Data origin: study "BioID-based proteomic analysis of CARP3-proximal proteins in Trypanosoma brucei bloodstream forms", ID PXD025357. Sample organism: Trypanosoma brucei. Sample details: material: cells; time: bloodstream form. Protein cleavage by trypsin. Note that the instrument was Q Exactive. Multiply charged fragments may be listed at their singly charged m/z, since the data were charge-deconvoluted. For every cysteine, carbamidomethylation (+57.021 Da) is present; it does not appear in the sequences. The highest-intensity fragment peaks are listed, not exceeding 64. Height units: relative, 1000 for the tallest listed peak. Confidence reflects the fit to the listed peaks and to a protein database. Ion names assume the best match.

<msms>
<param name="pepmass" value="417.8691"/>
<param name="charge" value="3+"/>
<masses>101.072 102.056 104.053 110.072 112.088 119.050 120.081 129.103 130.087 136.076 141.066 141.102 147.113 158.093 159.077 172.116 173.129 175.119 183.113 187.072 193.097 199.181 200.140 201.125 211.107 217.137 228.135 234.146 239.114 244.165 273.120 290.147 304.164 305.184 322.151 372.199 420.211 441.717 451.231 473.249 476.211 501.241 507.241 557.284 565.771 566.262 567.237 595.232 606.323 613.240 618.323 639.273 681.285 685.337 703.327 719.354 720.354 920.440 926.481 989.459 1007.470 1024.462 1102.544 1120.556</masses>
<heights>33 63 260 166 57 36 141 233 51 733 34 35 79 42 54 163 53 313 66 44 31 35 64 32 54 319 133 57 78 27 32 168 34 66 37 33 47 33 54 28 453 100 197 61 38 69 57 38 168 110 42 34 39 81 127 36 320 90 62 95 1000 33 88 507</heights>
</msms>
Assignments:
  1007.470 y8+
  1120.556 y9+
  217.137 a2+
  175.119 y1+
  104.053 immonium M
  989.459 y8-H2O+
  920.440 y7+
  1102.544 y9-H2O+
  685.337 y5-NH3+
  102.056 immonium E
  557.284 y4-NH3+
  112.088 immonium R-NH3
  158.093 y1-NH3+
  304.164 a3+
  101.072 immonium Q
Candidate: MLSSMQENRR [0.90]
Modified residues: none
Monoisotopic mass: 1250.5860 Da
Mass error: -0.4 ppm
Matched intensity: 39%
Bonds covered: 4 of 9
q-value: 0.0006
Protein: MIF4G domain-containing protein (Tb11.01.2330, Q383M3)
Position in protein: 273-282
Taxon: Trypanosoma brucei
Measured neutral mass: 1250.585 Da